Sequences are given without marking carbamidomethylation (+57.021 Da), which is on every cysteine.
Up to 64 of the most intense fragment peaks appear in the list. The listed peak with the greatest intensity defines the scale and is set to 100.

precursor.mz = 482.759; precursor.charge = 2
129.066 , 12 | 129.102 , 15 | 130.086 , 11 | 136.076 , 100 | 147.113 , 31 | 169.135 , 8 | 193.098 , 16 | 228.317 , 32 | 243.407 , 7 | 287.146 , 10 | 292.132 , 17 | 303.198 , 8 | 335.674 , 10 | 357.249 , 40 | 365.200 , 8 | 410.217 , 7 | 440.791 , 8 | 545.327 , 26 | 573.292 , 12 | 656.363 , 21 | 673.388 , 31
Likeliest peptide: AGYQSTPIK
ID confidence: 0.99
Alternatives: none
Intensity explained: 72%
Bond coverage: 5 of 8
Neutral mass: 963.503 Da
Ion assignments: imm. Y = 136.076; y3 = 357.249; y1 = 147.113; y6 = 673.388; y5 = 545.327; y6-NH3 = 656.363; b3 = 292.132; y1-H2O = 129.102; b2 = 129.066; y1-NH3 = 130.086; y7-NH3 2+ = 410.217

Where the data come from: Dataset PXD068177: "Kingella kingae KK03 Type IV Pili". The sample was prepared from Kingella kingae PYKK081. Recorded for this sample: strain: KK03; genotype: wild type; material: purified type IV pili; medium: chocolate agar. Protein cleavage by trypsin. Acquired on Orbitrap Exploris 480.